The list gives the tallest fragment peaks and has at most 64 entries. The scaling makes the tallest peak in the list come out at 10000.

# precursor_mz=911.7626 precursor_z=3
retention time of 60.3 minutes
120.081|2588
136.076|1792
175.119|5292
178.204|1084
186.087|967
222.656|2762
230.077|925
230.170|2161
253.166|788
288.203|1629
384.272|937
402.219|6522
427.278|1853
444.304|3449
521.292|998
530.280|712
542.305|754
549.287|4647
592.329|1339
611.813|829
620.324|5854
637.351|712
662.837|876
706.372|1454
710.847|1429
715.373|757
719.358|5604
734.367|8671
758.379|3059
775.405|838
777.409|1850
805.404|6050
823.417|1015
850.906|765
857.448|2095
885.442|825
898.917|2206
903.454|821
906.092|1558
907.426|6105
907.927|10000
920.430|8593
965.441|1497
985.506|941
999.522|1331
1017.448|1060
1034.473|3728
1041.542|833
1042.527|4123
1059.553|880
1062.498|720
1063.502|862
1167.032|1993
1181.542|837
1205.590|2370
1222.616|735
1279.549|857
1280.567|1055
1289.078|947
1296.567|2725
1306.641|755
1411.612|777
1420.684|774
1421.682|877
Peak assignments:
175.119  y1 +R
444.304  y3 +LR
222.656  y3²⁺
775.405  y6 +SED
1059.553  y9 +GQV
530.280  y9²⁺
1222.616  y10 +Y
611.813  y10²⁺
719.358  y12²⁺ +NT
907.426  y15²⁺ +NFD
402.219  b2 +(tmt)-GD
549.287  b3 +F
620.324  b4 +A
734.367  b5 +N
805.404  b6 +A
920.430  b7 +N(deam)
1034.473  b8 +N
1181.542  b9 +F
1296.567  b10 +D
427.278  y3-NH3
542.305  y4-NH3
758.379  y6-NH3
857.448  y7-NH3
985.506  y8-NH3
1041.542  y9-H2O
1042.527  y9-NH3
1205.590  y10-NH3
1306.641  y11-NH3
1420.684  y12-NH3
710.847  y12-NH3²⁺
898.917  y15-NH3²⁺
1017.448  b8-NH3
1279.549  b10-NH3
521.292  a3
592.329  a4
706.372  a5
777.409  a6
906.092  prec-NH3³⁺
186.087  int(AN)
230.077  int(N(deam)N)
120.081  imm(F)
136.076  imm(Y)
230.170  cleaved tag
907.927  y15²⁺ iso1
1421.682  y12-NH3 iso1
Ranking:
1. (tmt)-GDFANAN(deam)NFDNTYGQVSEDLRR, probability 98%
Elemental formula: C113[13C]4H174N33[15N]O42; Explained intensity: 87%; Cleavages seen: 14 of 21; From protein: Fibrinogen alpha chain (Fga, E9PV24); Taxon: Mus musculus; Precursor neutral mass: 2732.266 Da; Order taken from the database: G1-D2, N11-T12, G14-V16, S17-D19, L20-R21

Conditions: Sample from Mus musculus. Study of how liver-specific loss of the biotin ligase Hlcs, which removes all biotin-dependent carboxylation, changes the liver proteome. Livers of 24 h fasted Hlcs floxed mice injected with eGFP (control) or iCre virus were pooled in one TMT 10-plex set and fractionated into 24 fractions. Sample details: run type: fraction series; material: liver; genotype: Hlcs floxed; time: 24 h fasted; tmt mix: eGFP-injected control and iCre-injected Hlcs liver knockout; fraction: 22. Digestion protease: trypsin. Measured on Orbitrap Fusion Lumos (HCD).